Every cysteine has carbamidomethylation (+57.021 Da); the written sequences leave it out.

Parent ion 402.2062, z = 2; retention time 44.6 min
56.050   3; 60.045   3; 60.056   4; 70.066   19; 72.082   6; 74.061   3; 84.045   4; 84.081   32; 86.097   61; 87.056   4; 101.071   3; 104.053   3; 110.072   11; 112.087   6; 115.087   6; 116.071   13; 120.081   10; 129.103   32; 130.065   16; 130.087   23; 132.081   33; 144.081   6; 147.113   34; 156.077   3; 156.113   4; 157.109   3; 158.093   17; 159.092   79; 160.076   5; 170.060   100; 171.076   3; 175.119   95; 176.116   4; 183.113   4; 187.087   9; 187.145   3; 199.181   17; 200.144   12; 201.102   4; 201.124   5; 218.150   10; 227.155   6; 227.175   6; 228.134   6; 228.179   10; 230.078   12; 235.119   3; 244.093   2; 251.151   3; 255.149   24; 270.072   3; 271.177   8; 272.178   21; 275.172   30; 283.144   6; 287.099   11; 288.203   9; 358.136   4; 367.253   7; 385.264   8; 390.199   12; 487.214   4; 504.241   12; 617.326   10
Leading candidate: WLNDGAK (0.99)
PTMs: none | Theoretical neutral mass: 802.3974 Da | Explained intensity: 42% | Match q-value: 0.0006 | Protein: Small ribosomal subunit protein bS16 (rpsP, P66439) | Location: 60-66 | Order not shown by the fragments: none
What each peak is:
- 84.081: immonium K-NH3
- 86.097: immonium L/I
- 87.056: immonium N
- 129.103: y1-H2O
- 130.087: y1-NH3
- 147.113: y1
- 159.092: immonium W
- 187.087: y4-NH3++
- 201.124: y2-NH3
- 218.150: y2
- 244.093: int. DGA
- 272.178: a2
- 275.172: y3
- 287.099: int. NDG
- 358.136: int. NDGA
- 390.199: y4
- 487.214: y5-NH3
- 504.241: y5
- 617.326: y6

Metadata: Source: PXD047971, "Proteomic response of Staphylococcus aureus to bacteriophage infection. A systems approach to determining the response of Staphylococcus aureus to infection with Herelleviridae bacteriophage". Taxonomy: Staphylococcus aureus. The sample: strain: SA191REV (sequence type 239); material: cells; medium: LB. Digestion protease: trypsin. Acquisition instrument: Q Exactive HF.